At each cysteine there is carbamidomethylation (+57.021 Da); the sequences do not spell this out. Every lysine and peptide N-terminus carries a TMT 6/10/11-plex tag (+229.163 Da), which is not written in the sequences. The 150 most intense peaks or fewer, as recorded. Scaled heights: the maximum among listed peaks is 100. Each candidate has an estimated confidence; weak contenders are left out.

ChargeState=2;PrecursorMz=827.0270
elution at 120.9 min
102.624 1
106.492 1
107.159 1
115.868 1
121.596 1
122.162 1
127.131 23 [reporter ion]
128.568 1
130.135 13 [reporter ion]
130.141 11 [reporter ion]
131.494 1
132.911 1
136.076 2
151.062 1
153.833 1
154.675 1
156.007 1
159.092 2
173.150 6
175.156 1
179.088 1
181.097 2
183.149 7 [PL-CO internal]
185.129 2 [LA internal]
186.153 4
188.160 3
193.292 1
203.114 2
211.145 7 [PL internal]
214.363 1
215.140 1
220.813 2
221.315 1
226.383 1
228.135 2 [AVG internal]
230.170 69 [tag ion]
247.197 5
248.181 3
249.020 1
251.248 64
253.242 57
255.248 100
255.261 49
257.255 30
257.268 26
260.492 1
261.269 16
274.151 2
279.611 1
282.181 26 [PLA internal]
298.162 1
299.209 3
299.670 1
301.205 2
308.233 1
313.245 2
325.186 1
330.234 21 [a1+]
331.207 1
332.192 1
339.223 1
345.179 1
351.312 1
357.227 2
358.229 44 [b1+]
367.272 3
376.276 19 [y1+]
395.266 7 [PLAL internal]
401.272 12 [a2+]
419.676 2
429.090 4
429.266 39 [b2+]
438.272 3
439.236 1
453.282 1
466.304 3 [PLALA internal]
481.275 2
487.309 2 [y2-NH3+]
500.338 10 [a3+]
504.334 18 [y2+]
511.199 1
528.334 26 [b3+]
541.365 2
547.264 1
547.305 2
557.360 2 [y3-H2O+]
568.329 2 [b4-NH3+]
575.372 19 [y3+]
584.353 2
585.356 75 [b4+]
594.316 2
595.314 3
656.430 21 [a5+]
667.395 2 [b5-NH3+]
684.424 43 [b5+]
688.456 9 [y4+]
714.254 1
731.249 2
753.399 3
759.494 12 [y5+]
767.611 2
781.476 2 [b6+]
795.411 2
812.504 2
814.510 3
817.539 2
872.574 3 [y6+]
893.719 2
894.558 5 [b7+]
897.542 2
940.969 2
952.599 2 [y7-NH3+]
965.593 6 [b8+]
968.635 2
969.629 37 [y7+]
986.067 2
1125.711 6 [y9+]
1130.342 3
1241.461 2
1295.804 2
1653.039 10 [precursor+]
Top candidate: QAVGVPLALAQK
Match probability: 99%
PTMs: only the fixed ones
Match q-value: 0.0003
Organism: Cyprinodon variegatus
Observed mass: 1652.039 Da
Residues the ladder does not order: none

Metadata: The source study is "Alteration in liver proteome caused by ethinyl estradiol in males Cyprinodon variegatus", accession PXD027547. Organism of origin: Cyprinodon variegatus. Sample details: run type: fraction series; material: liver; sex: male; TMT mix: 5 ethinyl estradiol 100 ng/L pools and 5 solvent control (DMSO) pools; time: 7 days exposure. Digestion protease: trypsin. Instrument: LTQ Orbitrap Elite.